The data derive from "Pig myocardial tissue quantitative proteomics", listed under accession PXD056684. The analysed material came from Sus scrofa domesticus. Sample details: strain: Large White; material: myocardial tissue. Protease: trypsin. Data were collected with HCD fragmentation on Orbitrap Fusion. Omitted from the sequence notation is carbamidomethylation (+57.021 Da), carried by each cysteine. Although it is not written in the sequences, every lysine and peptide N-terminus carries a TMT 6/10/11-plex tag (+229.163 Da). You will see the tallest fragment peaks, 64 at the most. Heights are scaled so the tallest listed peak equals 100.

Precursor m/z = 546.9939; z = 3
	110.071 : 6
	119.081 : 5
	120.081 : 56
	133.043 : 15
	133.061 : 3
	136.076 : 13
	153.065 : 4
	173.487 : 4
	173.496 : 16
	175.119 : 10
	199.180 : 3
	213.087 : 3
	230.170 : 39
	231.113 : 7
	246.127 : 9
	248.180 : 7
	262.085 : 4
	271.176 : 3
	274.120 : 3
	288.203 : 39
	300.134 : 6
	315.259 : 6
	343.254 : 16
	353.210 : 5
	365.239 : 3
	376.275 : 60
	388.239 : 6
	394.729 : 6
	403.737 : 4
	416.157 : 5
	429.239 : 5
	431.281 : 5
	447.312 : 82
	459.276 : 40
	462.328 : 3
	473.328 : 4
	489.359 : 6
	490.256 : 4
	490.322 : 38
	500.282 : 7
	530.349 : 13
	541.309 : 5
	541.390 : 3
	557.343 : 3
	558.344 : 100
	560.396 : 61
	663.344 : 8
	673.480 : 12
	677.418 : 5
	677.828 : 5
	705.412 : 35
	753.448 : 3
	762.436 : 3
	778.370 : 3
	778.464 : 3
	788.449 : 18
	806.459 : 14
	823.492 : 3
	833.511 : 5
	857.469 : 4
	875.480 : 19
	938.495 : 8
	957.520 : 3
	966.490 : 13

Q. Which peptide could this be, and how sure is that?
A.
* GTAVFTCILAK (confidence 99%)

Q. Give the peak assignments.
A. 558.344 = b(4) | 447.312 = y(2) | 560.396 = y(3) | 376.275 = y(1) | 120.081 = immonium F | 459.276 = b(3) | 230.170 = whole tag | 705.412 = b(5) | 788.449 = b(6)-H2O | 133.043 = immonium C(cam) | 806.459 = b(6) | 966.490 = b(7) | 530.349 = a(4) | 673.480 = y(4) | 246.127 = internal CI-CO | 938.495 = a(7) | 388.239 = b(2) | 431.281 = a(3) | 677.418 = a(5) | 833.511 = y(5) | 262.085 = internal TC | 274.120 = internal CI | 778.464 = a(6)

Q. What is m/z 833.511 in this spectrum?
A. The peak at m/z 833.511 belongs to y(5), i.e. the last 5 residues (CILAK), charge 1+.